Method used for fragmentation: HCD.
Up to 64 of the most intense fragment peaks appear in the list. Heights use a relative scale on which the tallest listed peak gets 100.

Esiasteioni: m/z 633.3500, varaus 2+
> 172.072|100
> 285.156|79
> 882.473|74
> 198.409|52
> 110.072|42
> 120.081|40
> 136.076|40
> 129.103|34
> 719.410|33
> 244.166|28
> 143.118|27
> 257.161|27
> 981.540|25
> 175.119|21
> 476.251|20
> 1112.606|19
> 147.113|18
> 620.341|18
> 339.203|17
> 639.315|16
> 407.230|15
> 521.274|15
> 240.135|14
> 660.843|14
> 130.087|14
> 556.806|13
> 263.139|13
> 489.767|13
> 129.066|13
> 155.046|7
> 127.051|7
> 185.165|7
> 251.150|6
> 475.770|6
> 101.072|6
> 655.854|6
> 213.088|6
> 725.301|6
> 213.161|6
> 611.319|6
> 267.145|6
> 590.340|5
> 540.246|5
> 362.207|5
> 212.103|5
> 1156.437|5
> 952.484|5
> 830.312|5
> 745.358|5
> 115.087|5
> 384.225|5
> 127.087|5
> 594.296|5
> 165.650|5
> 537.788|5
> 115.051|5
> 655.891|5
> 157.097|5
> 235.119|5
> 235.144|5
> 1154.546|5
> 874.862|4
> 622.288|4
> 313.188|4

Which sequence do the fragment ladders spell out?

For the precursor at m/z 633.3500 in charge state 2+, the neutral mass is 1264.685 Da.

The y series is read from the C-terminus and starts from water plus a proton (19.018):
y1 147.113: +128.095 = K
y2 244.166: +97.053 = P
y3 407.230: +163.064 = Y
y4 521.274: +114.044 = N
y5 620.341: +99.067 = V
y6 719.410: +99.069 = V
y7 882.473: +163.063 = Y
y8 981.540: +99.067 = V
What remains between the final y ion and the whole peptide (MH+)? 284.15 = a mass that would fit Q + R

With a proton (1.007) as the starting point, the b ladder from the N-terminus reads:
b2 172.072: +171.065 = a mass that would fit G + N
b3 285.156: +113.084 = L/I
b4 384.225: +99.069 = V

Combined: (171.065 Da)LVYVVNYPK. These steps give only the mass of each gap. I and L are not distinguished.

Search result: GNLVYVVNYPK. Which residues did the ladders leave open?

The gap of 171.065 is GN, calculated 171.064.
Calculated mass 1264.682 Da; observed 1264.685 Da.

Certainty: firm
What each peak is:
y_1-18	129.103
y_1-17	130.087
imm Y	136.076
y_1	147.113
b_2-17	155.046
b_2	172.072
LV-28 internal	185.165
LV internal	213.161
VY-28 internal	235.144
y_2	244.166
a_3	257.161
VY internal	263.139
b_3-18	267.145
b_3	285.156
VVN internal	313.188
VYV internal	362.207
b_4	384.225
y_3	407.230
YVVN internal	476.251
y_4	521.274
y_5	620.341
y_6	719.410
y_7	882.473
y_8	981.540